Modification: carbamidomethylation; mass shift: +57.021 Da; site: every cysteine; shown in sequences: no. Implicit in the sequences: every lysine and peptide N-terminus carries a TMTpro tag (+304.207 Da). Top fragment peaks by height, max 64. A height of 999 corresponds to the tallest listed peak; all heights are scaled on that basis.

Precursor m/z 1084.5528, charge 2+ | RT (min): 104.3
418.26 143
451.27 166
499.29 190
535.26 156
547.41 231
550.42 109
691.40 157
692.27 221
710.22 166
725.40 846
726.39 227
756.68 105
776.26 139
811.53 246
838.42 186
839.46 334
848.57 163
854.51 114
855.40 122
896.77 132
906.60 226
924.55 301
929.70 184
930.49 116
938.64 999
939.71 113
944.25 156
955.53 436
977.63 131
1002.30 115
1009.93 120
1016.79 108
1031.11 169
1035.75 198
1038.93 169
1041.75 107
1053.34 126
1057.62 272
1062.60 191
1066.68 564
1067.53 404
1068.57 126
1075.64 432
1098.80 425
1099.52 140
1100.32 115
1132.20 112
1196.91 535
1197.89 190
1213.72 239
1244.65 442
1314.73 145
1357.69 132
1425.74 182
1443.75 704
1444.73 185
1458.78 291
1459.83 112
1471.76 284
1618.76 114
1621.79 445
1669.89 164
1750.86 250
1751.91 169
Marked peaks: 418.26 is b1+ | 499.29 is y4+ | 547.41 is b2+ | 725.40 is y6+ | 726.39 is y6+ isotope | 811.53 is b4+ | 854.51 is y7+ | 906.60 is b5-H2O+ | 924.55 is b5+ | 955.53 is y8+ | 1066.68 is b6-H2O+ | 1067.53 is b6-H2O+ isotope | 1075.64 is parent-H2O++ | 1213.72 is b7+ | 1244.65 is y10+ | 1314.73 is b8+ | 1357.69 is y11+ | 1425.74 is b9-H2O+ | 1443.75 is b9+ | 1444.73 is b9+ isotope | 1458.78 is y12+ | 1459.83 is y12+ isotope | 1621.79 is y13+ | 1669.89 is b11+ | 1750.86 is y14+ | 1751.91 is y14+ isotope
Potential peptides: {"LEYTICETEPEQPVR": "99%"}
PTMs: only the fixed ones | Molecular formula: C88[13C]7H151N21[15N]2O32S | Calculated mass: 2167.0792 Da | Error: +5.5 ppm | Bond coverage: 9 of 14 | Taxon: Homo sapiens | Neutral mass: 2167.091 Da | Stretches of unproven order: C6-E7, P10-E11, Q12-R15

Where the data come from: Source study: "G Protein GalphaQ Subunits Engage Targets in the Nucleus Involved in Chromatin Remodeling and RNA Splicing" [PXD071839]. The sample was prepared from Homo sapiens. Sample details: strain: HEK293A; material: cells; extract: streptavidin pulldown of biotinylated proteins; multiplexed conditions: Galphaq(Q209L)-TurboID, Galphaq(wild type)-TurboID, TurboID-CaaX control. Digestion: trypsin. Measured on Orbitrap Fusion (CID). Expect fragment mass errors of up to 0.5 m/z.